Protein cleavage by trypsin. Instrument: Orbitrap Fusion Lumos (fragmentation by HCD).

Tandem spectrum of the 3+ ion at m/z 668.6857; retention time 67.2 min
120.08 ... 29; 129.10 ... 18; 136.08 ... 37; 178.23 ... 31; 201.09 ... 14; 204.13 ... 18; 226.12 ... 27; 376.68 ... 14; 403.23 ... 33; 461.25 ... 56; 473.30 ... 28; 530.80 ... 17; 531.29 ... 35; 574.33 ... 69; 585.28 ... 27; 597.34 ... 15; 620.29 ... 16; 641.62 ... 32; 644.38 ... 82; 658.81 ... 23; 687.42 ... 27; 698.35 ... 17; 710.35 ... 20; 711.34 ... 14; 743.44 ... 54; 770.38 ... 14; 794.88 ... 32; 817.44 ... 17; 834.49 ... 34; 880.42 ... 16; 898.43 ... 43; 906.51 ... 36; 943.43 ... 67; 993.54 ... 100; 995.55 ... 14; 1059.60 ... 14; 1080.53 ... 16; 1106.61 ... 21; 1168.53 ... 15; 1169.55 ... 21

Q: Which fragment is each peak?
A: [(129.10, "y1-H2O"), (136.08, "Imm-Y"), (201.09, "b2"), (204.13, "y2"), (403.23, "y4"), (531.29, "y5"), (644.38, "y6"), (743.44, "y7"), (770.38, "b8"), (817.44, "y15++"), (880.42, "b9-H2O"), (898.43, "b9"), (906.51, "y8"), (993.54, "y9"), (1080.53, "b11-H2O"), (1106.61, "y10")]

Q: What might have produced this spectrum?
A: EALGPSSQQISYVIQAQGK - almost certain
Further peaks fit a co-eluting peptide: RPTEIC(cam)ADPQFIIGGATR [z=3] - y5 461.25, y6 574.33, b5 597.34, y7 687.42, y8 834.49, b8 943.43, y10 1059.60